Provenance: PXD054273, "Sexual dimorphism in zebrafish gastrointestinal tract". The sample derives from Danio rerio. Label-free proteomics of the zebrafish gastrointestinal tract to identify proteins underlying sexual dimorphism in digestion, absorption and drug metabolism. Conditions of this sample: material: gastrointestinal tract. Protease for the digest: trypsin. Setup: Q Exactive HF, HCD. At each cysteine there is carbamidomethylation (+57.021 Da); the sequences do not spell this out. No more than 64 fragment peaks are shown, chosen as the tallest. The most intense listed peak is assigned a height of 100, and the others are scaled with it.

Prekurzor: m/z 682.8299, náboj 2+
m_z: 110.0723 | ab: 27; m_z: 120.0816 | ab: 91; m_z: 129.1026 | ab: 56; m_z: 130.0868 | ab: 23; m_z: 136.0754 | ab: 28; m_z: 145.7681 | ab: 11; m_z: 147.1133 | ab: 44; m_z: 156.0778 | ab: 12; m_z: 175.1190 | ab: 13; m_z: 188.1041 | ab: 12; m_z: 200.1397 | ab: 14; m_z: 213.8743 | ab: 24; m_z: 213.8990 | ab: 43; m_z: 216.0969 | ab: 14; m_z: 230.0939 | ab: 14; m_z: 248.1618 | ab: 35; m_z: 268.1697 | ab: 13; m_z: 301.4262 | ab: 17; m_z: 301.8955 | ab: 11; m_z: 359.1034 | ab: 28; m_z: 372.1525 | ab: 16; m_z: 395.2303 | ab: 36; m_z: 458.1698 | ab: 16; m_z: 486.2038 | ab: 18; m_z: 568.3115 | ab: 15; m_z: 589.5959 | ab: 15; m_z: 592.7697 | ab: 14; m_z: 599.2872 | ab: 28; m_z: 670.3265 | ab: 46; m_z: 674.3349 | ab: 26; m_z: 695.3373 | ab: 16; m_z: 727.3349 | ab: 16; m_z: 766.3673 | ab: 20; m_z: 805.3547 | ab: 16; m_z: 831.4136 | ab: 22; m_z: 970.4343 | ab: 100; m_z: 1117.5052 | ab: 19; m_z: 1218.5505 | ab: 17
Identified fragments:
- immonium F, 120.0816
- y(1)-18, 129.1026
- y(1)-17, 130.0868
- y(1), 147.1133
- y(2), 248.1618
- internal AGQD, 372.1525
- y(3), 395.2303
- b(4), 486.2038
- b(5), 599.2872
- b(6), 670.3265
- y(6), 695.3373
- b(9), 970.4343
- b(10), 1117.5052
- b(11), 1218.5505
Suggested sequence: M(ox)QE(-h2o)VLAGQDFTK (85%)
Calculated mass: 1363.6442 Da; Protein's organism: Danio rerio; Precursor neutral mass: 1363.645 Da